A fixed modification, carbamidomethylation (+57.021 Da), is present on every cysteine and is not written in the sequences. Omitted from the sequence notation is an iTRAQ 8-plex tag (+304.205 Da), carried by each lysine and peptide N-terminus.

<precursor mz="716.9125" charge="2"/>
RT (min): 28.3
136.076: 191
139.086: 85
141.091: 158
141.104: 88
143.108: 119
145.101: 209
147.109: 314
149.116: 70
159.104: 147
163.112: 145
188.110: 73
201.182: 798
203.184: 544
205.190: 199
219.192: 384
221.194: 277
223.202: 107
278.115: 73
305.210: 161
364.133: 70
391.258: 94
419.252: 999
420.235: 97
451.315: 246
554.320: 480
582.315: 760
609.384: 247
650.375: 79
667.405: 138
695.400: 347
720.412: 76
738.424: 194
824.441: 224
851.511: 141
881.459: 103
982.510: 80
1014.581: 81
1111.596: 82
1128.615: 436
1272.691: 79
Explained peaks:
- 136.076: Imm-Y
- 305.210: tag ion
- 391.258: a1
- 419.252: b1
- 451.315: y1
- 554.320: a2
- 582.315: b2
- 609.384: y3
- 667.405: a3
- 695.400: b3
- 720.412: y4-H2O
- 738.424: y4
- 824.441: b4
- 851.511: y5
- 881.459: b5
- 982.510: b6
- 1014.581: y6
First choice: NYIEGTK (very high)
Modified residues: only the fixed ones
Elemental formula: C50[13C]14H105N15[15N]2O19
Intensity explained: 50%
Bond coverage: 6 of 6
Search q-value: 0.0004
Neutral mass: 1431.810 Da
Residues whose order the peaks leave open: none

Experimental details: The sample comes from Capra hircus. Sample details: strain: Anhui white goat; material: ovary; itraq mix: prepubertal and pubertal ovaries. Digestion protease: trypsin. Spectrometer: Q Exactive HF.